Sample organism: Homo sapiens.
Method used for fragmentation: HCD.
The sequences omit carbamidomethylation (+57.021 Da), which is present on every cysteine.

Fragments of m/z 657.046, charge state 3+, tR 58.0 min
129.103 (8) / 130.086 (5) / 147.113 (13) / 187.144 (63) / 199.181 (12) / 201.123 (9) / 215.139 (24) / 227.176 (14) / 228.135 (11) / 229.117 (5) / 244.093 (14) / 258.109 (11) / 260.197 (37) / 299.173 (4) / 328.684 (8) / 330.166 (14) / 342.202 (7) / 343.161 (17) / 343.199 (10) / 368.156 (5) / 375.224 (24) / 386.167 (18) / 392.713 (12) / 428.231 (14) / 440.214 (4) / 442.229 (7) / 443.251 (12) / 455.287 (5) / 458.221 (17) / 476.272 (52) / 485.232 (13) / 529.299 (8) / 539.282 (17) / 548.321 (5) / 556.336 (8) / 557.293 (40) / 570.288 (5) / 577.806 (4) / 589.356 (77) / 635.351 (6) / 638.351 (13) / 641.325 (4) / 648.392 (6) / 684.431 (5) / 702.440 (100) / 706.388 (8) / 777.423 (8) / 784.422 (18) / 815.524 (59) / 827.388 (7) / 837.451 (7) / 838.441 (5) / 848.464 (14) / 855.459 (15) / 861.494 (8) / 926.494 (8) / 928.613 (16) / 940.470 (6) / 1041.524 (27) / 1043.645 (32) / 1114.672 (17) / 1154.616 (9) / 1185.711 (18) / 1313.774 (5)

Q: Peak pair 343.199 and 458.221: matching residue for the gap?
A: The observed gap, 115.022, agrees with the residue mass of aspartate (D), 115.027.

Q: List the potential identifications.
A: TIQDVVQAADLLLLTDLK (prob. 99%)

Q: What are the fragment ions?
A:
- 129.103: y(1)-H2O
- 130.086: y(1)-NH3
- 147.113: y(1)
- 187.144: a(2)
- 199.181: int(LL-CO)
- 201.123: int(DL-CO)
- 215.139: b(2)
- 227.176: int(LL)
- 228.135: int(VQ)
- 229.117: int(DL)
- 244.093: int(QD)
- 258.109: int(AAD)
- 260.197: y(2)
- 299.173: int(VQA)
- 330.166: int(LTD)
- 342.202: int(DLL)
- 343.161: int(QDV)
- 343.199: b(3)
- 375.224: y(3)
- 386.167: int(QAAD)
- 440.214: b(4)-H2O
- 442.229: int(QDVV)
- 443.251: int(LLTD)
- 455.287: int(DLLL)
- 458.221: b(4)
- 476.272: y(4)
- 529.299: a(5)
- 539.282: b(5)-H2O
- 557.293: b(5)
- 589.356: y(5)
- 638.351: b(6)-H2O
- 684.431: y(6)-H2O
- 702.440: y(6)
- 784.422: b(7)
- 815.524: y(7)
- 837.451: b(8)-H2O
- 855.459: b(8)
- 926.494: b(9)
- 928.613: y(8)
- 1041.524: b(10)
- 1043.645: y(9)
- 1114.672: y(10)
- 1154.616: b(11)
- 1185.711: y(11)
- 1313.774: y(12)